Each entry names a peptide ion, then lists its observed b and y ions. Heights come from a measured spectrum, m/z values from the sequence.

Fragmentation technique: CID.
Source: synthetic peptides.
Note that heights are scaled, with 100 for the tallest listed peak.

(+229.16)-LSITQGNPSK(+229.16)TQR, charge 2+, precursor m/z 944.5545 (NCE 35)
343.254 34 b1
404.225 7 y3
430.286 69 b2
473.288 6 y6²⁺
530.309 4 y7²⁺
543.370 51 b3
558.820 4 y8²⁺
622.849 7 y9²⁺
644.418 42 b4
673.373 14 y10²⁺
729.915 3 y11²⁺
742.945 13 b10²⁺
761.483 18 y4
772.477 61 b5
773.431 61 y12²⁺
793.469 13 b11²⁺
829.498 41 b6
848.515 20 y5
857.499 54 b12²⁺
945.568 3 y6
1040.594 3 b8
1059.611 25 y7
1116.632 100 y8
1127.626 7 b9
1244.691 45 y9
1345.739 97 y10
1458.823 28 y11
1484.884 11 b10
1545.855 75 y12
1585.931 7 b11
1713.990 28 b12

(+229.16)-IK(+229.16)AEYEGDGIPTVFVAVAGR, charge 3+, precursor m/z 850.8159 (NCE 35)
343.254 1 b1
350.760 1 b2²⁺
402.246 2 y4
450.800 9 b4²⁺
473.283 5 y5
508.798 8 y10²⁺
532.331 5 b5²⁺
572.352 5 y6
596.853 14 b6²⁺
625.363 4 b7²⁺
682.877 42 b8²⁺
711.387 100 b9²⁺
719.420 11 y7
744.396 2 y15²⁺
767.930 78 b10²⁺
816.456 2 b11²⁺
818.488 7 y8
866.980 2 b12²⁺
900.592 1 b4
916.514 3 b13²⁺
919.536 4 y9
990.048 3 b14²⁺
1016.589 93 y10
1039.582 2 b15²⁺
1075.101 2 b16²⁺
1104.597 2 y19²⁺
1129.673 2 y11
1186.694 13 y12
1188.664 4 b19²⁺
1192.698 2 b6
1358.743 4 y14
1364.746 1 b8
1421.768 2 b9
1534.852 9 b10
1650.849 1 y16

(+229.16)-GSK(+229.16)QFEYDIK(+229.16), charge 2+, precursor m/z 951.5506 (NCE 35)
376.276 13 y1
489.360 66 y2
568.329 3 b6²⁺
604.387 5 y3
649.861 1 b7²⁺
707.374 30 b8²⁺
731.482 6 b3
763.916 3 b9²⁺
764.942 4 y8²⁺
767.450 14 y4
808.458 5 y9²⁺
859.540 6 b4
896.493 6 y5
1006.609 4 b5
1043.561 6 y6
1135.651 16 b6
1171.620 3 y7
1298.714 6 b7
1413.741 100 b8
1526.826 13 b9
1528.878 1 y8
1615.910 1 y9

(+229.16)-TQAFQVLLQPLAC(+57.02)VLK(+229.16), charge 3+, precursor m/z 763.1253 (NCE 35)
374.733 1 y4²⁺
376.276 65 y1
410.252 1 y5²⁺
489.360 59 y2
515.320 73 y7²⁺
530.314 4 b3
579.349 23 y8²⁺
588.428 15 y3
635.891 9 y9²⁺
677.382 6 b4
692.433 4 y10²⁺
741.968 17 y11²⁺
748.459 67 y4
805.441 17 b5
819.496 17 y5
904.509 29 b6
932.580 5 y6
1017.593 23 b7
1029.633 100 y7
1130.677 23 b8
1157.691 19 y8
1258.736 65 b9
1270.775 3 y9
1539.910 3 b12

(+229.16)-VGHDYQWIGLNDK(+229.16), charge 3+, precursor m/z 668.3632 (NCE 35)
319.677 3 b4²⁺
359.718 1 y4²⁺
376.276 12 y1
388.229 1 y5²⁺
401.208 2 b5²⁺
444.771 4 y6²⁺
465.238 33 b6²⁺
491.303 13 y2
523.319 2 b3
537.811 4 y7²⁺
558.277 100 b7²⁺
601.840 7 y8²⁺
605.346 39 y3
614.819 79 b8²⁺
638.346 5 b4
643.330 66 b9²⁺
683.372 1 y9²⁺
699.872 29 b10²⁺
718.430 12 y4
756.893 18 b11²⁺
775.451 78 y5
801.409 6 b5
814.407 11 b12²⁺
837.925 1 y12²⁺
888.535 14 y6
929.468 9 b6
1074.615 4 y7
1115.547 3 b7

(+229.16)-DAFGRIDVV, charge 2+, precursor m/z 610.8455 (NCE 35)
345.197 7 b1
388.716 6 b5²⁺
416.234 2 b2
445.266 2 y4
502.772 100 b7²⁺
552.306 11 b8²⁺
563.303 3 b3
601.367 5 y5
620.324 2 b4
658.388 1 y6
776.425 1 b5
805.457 2 y7
876.494 8 y8

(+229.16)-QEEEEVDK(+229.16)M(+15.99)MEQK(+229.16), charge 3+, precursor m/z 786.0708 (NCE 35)
487.271 12 b2
504.334 12 y2
634.859 100 y6²⁺
723.380 12 b8²⁺
745.357 12 b4
764.417 38 y4
874.399 12 b5
926.939 12 b11²⁺
1088.495 62 b7

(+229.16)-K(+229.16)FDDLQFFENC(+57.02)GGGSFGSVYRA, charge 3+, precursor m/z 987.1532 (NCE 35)
400.208 12 y7²⁺
409.219 11 y3
425.265 39 b3²⁺
443.725 4 y8²⁺
472.235 4 y9²⁺
482.779 92 b4²⁺
508.288 8 y4
529.257 4 y11²⁺
539.321 17 b5²⁺
587.428 17 b1
595.320 13 y5
603.350 92 b6²⁺
609.272 3 y12²⁺
652.341 29 y6
666.294 5 y13²⁺
676.884 63 b7²⁺
730.815 5 y14²⁺
734.497 11 b2
750.419 64 b8²⁺
799.410 51 y7
804.349 11 y15²⁺
814.940 86 b9²⁺
849.523 37 b3
871.961 52 b10²⁺
877.883 26 y16²⁺
886.442 34 y8
941.912 90 y17²⁺
943.463 100 y9
951.977 64 b11²⁺
964.550 44 b4
998.455 4 y18²⁺
1000.485 24 y10
1008.998 12 b13²⁺
1037.509 21 b14²⁺
1055.968 3 y19²⁺
1057.506 61 y11
1077.635 15 b5
1081.025 21 b15²⁺
1113.481 5 y20²⁺
1154.559 33 b16²⁺
1183.070 7 b17²⁺
1187.016 3 y21²⁺
1205.693 29 b6
1217.537 45 y12
1226.586 12 b18²⁺
1276.120 16 b19²⁺
1331.580 49 y13
1352.761 16 b7
1357.652 15 b20²⁺
1435.702 1 b21²⁺
1460.622 25 y14
1499.830 7 b8
1607.691 15 y15
1628.872 10 b9
1742.915 3 b10
1754.759 9 y16
1882.818 2 y17
1995.902 8 y18

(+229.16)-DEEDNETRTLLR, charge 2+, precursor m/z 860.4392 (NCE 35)
345.197 12 b1
380.245 2 y6²⁺
401.287 1 y3
474.240 10 b2
502.335 22 y4
559.302 6 y9²⁺
603.282 19 b3
609.775 1 b8²⁺
623.823 8 y10²⁺
658.436 2 y5
660.299 1 b9²⁺
688.344 100 y11²⁺
716.841 3 b10²⁺
718.309 74 b4
759.484 15 y6
773.383 22 b11²⁺
832.352 7 b5
888.526 2 y7
961.395 26 b6
1002.569 40 y8
1062.443 1 b7
1117.596 9 y9
1218.544 3 b8
1246.639 3 y10
1375.681 5 y11
1432.675 2 b10
1545.759 11 b11